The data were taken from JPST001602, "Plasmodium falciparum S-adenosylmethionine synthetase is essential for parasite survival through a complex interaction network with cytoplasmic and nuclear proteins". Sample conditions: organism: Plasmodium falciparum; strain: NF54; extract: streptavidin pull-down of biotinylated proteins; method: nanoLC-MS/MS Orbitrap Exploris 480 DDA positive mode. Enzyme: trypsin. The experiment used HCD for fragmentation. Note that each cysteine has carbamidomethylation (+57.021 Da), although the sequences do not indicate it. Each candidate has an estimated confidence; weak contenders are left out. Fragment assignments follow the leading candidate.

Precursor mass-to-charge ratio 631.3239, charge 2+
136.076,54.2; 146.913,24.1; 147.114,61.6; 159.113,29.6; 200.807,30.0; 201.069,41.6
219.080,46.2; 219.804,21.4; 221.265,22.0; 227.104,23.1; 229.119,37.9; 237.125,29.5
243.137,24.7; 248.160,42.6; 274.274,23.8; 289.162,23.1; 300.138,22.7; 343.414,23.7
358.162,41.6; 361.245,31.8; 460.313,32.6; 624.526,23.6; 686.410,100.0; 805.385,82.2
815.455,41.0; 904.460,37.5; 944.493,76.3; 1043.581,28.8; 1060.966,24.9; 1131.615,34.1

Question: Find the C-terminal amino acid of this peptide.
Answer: K = lysine.

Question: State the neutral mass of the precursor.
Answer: From (m/z − 1.00728) × 2 we get 1260.633 Da.

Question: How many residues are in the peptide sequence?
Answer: The peptide is 11 residues long.

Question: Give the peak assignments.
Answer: 147.114 y1, 201.069 b2-H2O, 219.080 b2, 227.104 int EP, 229.119 int VE, 248.160 y2, 300.138 b3-H2O, 358.162 int VEE, 361.245 y3, 460.313 y4, 686.410 y6, 815.455 y7, 944.493 y8

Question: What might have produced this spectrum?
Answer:
  MSVEEPEVLTK [0.99]